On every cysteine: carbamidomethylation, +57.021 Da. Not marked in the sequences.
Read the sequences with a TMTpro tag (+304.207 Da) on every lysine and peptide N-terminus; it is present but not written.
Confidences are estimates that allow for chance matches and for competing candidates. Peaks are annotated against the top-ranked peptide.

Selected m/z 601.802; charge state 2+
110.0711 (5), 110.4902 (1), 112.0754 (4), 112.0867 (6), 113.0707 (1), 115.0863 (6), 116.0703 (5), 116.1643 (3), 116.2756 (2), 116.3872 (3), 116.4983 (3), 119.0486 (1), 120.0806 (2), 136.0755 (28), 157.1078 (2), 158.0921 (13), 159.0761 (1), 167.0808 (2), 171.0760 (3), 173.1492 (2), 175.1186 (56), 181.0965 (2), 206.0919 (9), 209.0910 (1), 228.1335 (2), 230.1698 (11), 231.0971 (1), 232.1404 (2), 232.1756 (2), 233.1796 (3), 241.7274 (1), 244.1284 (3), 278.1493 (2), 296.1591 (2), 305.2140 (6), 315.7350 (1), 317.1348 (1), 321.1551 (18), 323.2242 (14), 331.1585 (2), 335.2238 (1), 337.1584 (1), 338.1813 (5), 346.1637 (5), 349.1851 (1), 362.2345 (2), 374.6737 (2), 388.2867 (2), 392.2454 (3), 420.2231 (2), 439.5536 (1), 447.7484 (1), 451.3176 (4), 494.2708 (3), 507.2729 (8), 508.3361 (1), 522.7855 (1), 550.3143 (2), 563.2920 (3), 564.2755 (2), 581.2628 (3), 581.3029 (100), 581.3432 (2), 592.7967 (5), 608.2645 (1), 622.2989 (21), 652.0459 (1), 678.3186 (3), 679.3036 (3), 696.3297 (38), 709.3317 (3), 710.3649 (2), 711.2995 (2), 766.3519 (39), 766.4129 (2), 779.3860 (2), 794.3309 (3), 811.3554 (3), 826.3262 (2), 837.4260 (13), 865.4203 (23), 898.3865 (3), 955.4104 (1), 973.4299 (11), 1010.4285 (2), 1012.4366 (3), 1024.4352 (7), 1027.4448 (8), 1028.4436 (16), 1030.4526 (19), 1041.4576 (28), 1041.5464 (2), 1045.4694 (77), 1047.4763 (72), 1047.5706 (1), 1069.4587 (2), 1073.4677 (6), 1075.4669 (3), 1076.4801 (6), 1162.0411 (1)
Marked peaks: 175.1186 y1 +R, 338.1813 y2 +Y, 494.2708 y4 +GV, 581.3029 y5 +S, 696.3297 y6 +D, 811.3554 y7 +N[+0.9840], 392.2454 b1 +S, 507.2729 b2 +N[+0.9840], 622.2989 b3 +D, 709.3317 b4 +S, 766.3519 b5 +G, 865.4203 b6 +V, 157.1078 y1-H2O, 158.0921 y1-NH3, 321.1551 y2-NH3, 420.2231 y3-NH3, 563.2920 y5-H2O, 564.2755 y5-NH3, 678.3186 y6-H2O, 679.3036 y6-NH3, 794.3309 y7-NH3, 837.4260 a6, 592.7967 precursor-H2O^2, 244.1284 int SGV, 112.0867 imm(R-NH3), 136.0755 imm(Y), 305.2140 tag ion
Proposed sequence: SN[+0.9840]DSGVYR
Assignment confidence: 0.99
Not ruled out: none in contention
Elemental formula: C44[13C]7H80N12[15N]2O19
Calculated mass: 1201.5900 Da
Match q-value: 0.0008
Source protein: Aggrecan core protein (ACAN, P16112)
Position in protein: 125-132
Protein's organism: Homo sapiens
Measured neutral mass: 1201.589 Da
Order not shown by the fragments: none

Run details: Sample origin: Homo sapiens. Proteins were subjected to digestion with trypsin. Which instrument and fragmentation? Orbitrap Exploris 480 and HCD.